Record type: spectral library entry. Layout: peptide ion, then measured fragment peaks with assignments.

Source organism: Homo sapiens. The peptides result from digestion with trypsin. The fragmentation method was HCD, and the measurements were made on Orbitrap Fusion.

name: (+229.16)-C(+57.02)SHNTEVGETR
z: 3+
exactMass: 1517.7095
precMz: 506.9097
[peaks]
136.0757 / 31
158.0919 / 40 = y1-NH3
175.1187 / 142 = y1
226.2574 / 32
230.1697 / 83 = tag ion
248.1804 / 19
276.1670 / 72 = y2
286.1477 / 18
287.1931 / 18
293.6516 / 190
307.6499 / 48 = b3²⁺
357.1874 / 89
364.6701 / 46 = b4²⁺
370.2268 / 37
390.1986 / 38 = b1
401.1980 / 23
409.2428 / 17
439.7386 / 74
449.2380 / 20 = a2
462.2311 / 54 = y4
466.2528 / 19
466.7453 / 18
474.2570 / 18
474.7562 / 57
475.2557 / 999
477.2321 / 53 = b2
479.2805 / 150
485.2665 / 29
499.7414 / 47
533.2880 / 45
561.2999 / 53 = y5
614.2906 / 30 = b3
637.3160 / 19
647.3320 / 63
690.3470 / 36 = y6
711.3363 / 18
720.3381 / 24
747.3819 / 24
791.3823 / 83 = y7
792.3804 / 117
$$$$
Confidence: 99%

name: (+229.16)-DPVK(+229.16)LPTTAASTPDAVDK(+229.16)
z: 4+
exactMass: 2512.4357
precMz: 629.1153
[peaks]
120.0805 / 255
136.0755 / 321
175.1182 / 179
185.0917 / 105 = internal-PD-CO
213.0861 / 282 = internal-PD
226.2707 / 171
230.1697 / 922 = tag ion
248.1799 / 270
284.1227 / 178 = internal-PDA
315.2582 / 176
343.2540 / 261
345.1968 / 297 = b1
376.2751 / 999 = y1
401.2856 / 124
437.2455 / 120 = y6²⁺
447.3125 / 217
449.7901 / 261 = b4²⁺
491.3015 / 839 = y2
506.3332 / 623 = b5²⁺
515.3025 / 119
534.3436 / 91
576.3552 / 83
590.3703 / 302 = y3
605.3857 / 162 = b7²⁺
617.3880 / 89
619.3885 / 210
646.9041 / 207 = b8-H2O²⁺
655.9053 / 265 = b8²⁺
661.4093 / 197 = y4
691.4264 / 393 = b9²⁺
726.9414 / 330 = b10²⁺
761.4536 / 259 = b11-H2O²⁺
770.4559 / 153 = b11²⁺
776.4346 / 182 = y5
812.4788 / 107 = b12-NH3²⁺
857.4521 / 132
873.4901 / 284 = y6
915.4890 / 364
1101.5980 / 115
1102.6121 / 138
$$$$
Confidence: 99%